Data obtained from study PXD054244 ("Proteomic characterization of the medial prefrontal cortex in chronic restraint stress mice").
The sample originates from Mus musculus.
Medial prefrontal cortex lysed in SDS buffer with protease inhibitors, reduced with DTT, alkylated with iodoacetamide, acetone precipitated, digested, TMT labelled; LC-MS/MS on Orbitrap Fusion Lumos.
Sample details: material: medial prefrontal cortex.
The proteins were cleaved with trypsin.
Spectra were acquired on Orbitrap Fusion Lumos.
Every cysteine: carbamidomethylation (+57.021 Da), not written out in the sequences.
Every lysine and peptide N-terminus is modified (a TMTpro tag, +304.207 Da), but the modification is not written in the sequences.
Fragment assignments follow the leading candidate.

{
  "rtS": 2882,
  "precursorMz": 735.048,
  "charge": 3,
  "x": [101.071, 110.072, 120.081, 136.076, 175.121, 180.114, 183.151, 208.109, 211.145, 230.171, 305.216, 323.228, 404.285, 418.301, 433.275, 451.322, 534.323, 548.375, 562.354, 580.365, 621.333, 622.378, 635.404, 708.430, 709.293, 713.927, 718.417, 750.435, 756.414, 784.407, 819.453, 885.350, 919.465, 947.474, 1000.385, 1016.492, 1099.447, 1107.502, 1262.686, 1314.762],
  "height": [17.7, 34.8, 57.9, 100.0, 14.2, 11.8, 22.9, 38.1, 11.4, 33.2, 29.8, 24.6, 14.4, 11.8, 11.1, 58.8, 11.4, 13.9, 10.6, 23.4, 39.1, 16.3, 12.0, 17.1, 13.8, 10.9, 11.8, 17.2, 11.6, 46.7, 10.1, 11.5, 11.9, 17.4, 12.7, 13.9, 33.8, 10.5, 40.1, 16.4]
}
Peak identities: y1 +K 451.322 | y2 +E 580.365 | y3 +Q 708.430 | b1 +V 404.285 | b3 +GC 621.333 | b4 +Y 784.407 | b5 +Y 947.474 | b6 +C 1107.502 | y2-H2O 562.354 | y4-NH3 819.453 | imm(Q) 101.071 | imm(F) 120.081 | imm(Y) 136.076 | whole tag 305.216
Likeliest peptide: VGCYYCLFQQEK
Confidence: firm, 99%
Calculated mass: 2202.1099 Da
Bond coverage: 8 of 11
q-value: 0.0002
Residues whose order the peaks leave open: G2-C3, L7-Q9